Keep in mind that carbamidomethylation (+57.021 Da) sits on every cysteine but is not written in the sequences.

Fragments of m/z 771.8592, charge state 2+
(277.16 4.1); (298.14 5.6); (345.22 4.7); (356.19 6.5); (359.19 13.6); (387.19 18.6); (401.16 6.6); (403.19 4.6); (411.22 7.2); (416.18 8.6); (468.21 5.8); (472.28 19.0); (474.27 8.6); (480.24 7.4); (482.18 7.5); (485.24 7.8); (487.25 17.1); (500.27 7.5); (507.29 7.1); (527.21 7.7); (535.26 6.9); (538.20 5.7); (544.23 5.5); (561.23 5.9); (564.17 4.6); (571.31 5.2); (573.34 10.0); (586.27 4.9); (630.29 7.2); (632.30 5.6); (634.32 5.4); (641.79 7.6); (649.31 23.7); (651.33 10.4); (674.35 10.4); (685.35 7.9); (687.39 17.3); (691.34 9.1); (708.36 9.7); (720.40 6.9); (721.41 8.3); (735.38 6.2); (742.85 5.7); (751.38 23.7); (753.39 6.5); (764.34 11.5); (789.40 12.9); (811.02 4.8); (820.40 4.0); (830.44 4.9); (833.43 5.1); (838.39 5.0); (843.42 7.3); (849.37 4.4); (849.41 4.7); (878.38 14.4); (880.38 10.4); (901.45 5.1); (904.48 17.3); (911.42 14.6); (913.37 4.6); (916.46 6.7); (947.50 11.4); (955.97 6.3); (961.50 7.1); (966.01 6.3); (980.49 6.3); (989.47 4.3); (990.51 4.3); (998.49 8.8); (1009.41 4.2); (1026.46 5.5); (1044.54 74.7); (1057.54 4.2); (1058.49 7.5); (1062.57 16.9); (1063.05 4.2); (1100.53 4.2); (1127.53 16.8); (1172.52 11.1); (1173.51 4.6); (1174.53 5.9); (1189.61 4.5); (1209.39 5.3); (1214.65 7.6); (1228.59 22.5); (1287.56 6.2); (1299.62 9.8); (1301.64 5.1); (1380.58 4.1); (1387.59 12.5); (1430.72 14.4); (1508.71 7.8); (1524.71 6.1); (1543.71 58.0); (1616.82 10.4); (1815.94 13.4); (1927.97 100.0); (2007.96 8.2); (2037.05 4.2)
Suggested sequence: VGVNDFCPM[+15.9949]GFGVK [25%] / VGVNDFCP[+15.9949]MGFGVK [10%]
Same sequence; the site is what is uncertain.
Measured neutral mass: 1541.704 Da
Ions assigned (best match):
751.38 → y7
687.39 → y7-CH4SO
911.42 → y8
485.24 → b5
1058.49 → y9
507.29 → y5
1287.56 → y11
468.21 → b5-NH3
632.30 → b6
1173.51 → y10

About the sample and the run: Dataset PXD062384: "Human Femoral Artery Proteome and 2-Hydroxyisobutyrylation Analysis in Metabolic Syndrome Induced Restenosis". This sample is of Homo sapiens origin. Protein digestion was performed with trypsin. Mass spectrometer: timsTOF Pro. Note that fragments of known charge are reported as if singly charged.